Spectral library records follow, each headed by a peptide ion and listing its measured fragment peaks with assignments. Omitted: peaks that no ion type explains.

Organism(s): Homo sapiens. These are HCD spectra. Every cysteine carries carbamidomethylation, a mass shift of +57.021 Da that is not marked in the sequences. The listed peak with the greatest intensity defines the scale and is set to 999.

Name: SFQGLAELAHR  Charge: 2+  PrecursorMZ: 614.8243
994.54 / 305 = y9
977.52 / 143 = y9-NH3
866.48 / 999 = y8
809.46 / 193 = y7
696.38 / 714 = y6
625.34 / 307 = y5
497.78 / 94 = y9++
496.30 / 237 = y4
489.27 / 348 = y9-NH3++
488.77 / 342 = y9-H2O++
420.19 / 143 = b4
402.18 / 58 = b4-H2O
383.22 / 167 = y3
363.16 / 78 = b3
312.18 / 142 = y2
299.17 / 57 = int QGL
276.13 / 85 = int FQ
235.11 / 342 = b2
207.11 / 922 = a2
186.09 / 124 = int QG
175.12 / 315 = y1
158.09 / 43 = y1-NH3
120.08 / 532 = immonium F
110.07 / 108 = immonium H
101.07 / 587 = immonium Q
86.10 / 635 = immonium L/I
Probability correct: 99%

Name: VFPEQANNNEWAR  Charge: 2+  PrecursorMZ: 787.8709
1328.60 / 571 = y11
1231.55 / 222 = y10
1102.50 / 538 = y9
1085.48 / 120 = y9-NH3
974.44 / 578 = y8
903.41 / 359 = y7
738.34 / 138 = y12++
675.32 / 153 = y5
664.80 / 999 = y11++
656.29 / 174 = y11-NH3++
655.79 / 35 = y11-H2O++
561.28 / 42 = y4
551.75 / 38 = y9++
542.75 / 33 = y9-H2O++
432.23 / 153 = y3
355.16 / 336 = int PEQ
247.14 / 98 = b2
246.16 / 141 = y2
227.10 / 318 = int PE
219.15 / 317 = a2
199.11 / 221 = int PE-CO
175.12 / 218 = y1
120.08 / 288 = immonium F
Probability correct: 99%

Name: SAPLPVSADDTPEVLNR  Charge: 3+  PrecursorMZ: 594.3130
1216.59 / 148 = y11
1198.57 / 54 = y11-H2O
1058.52 / 65 = y9
943.49 / 59 = y8
828.46 / 98 = y7
727.41 / 999 = y6
706.86 / 123 = y13++
697.85 / 154 = y13-H2O++
630.36 / 333 = y5
612.35 / 41 = y5-H2O
585.25 / 192 = int PVSADD
565.34 / 50 = b6
547.33 / 56 = b6-H2O
501.32 / 338 = y4
470.23 / 125 = int PVSAD
407.27 / 90 = int PLPV
402.25 / 240 = y3
389.13 / 55 = int SADD
369.22 / 90 = b4
364.21 / 770 = y6++
355.20 / 81 = y6-H2O++
351.21 / 51 = b4-H2O
341.22 / 56 = a4
326.17 / 57 = int PEV
308.20 / 45 = int PLP
289.16 / 79 = y2
284.16 / 91 = int PVS
274.10 / 39 = int SAD
272.14 / 36 = y2-NH3
266.15 / 36 = int PVS-H2O
256.13 / 210 = b3
227.10 / 184 = int PE
211.15 / 194 = int PL
199.11 / 127 = int TP
197.13 / 159 = int PV
183.15 / 310 = int PL-CO
175.12 / 128 = y1
169.13 / 240 = int PV-CO
159.08 / 143 = b2
131.08 / 193 = a2
Probability correct: 99%

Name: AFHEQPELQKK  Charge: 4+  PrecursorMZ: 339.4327
742.44 / 108 = y6
645.39 / 133 = y5
627.38 / 68 = y5-H2O
613.27 / 60 = b5
568.81 / 133 = y9++
542.24 / 314 = int FHEQ
516.35 / 310 = y4
500.28 / 57 = y8++
491.27 / 67 = y8-H2O++
485.22 / 39 = b4
428.56 / 999 = y10+++
427.24 / 52 = y7-NH3++
414.18 / 88 = int FHE
403.27 / 104 = y3
395.17 / 51 = int HEQ
386.24 / 76 = y3-NH3
385.26 / 74 = y3-H2O
379.54 / 313 = y9+++
371.73 / 436 = y6++
362.72 / 35 = y6-H2O++
356.17 / 49 = b3
335.43 / 44 = p-NH3++++ isotope
335.18 / 55 = p-NH3++++
314.19 / 30 = y5-H2O++
307.14 / 38 = b5++
285.13 / 237 = int FH
275.21 / 89 = y2
267.11 / 38 = int HE
258.68 / 123 = y4++
257.14 / 42 = int FH-CO
248.15 / 92 = y6+++
242.15 / 40 = int LQ
227.10 / 90 = int PE
199.11 / 48 = int PE-CO
191.12 / 60 = a2
147.11 / 68 = y1
130.09 / 40 = y1-NH3
129.10 / 170 = y1-H2O
120.08 / 224 = immonium F
110.07 / 57 = immonium H
102.05 / 50 = immonium E
Probability correct: 99%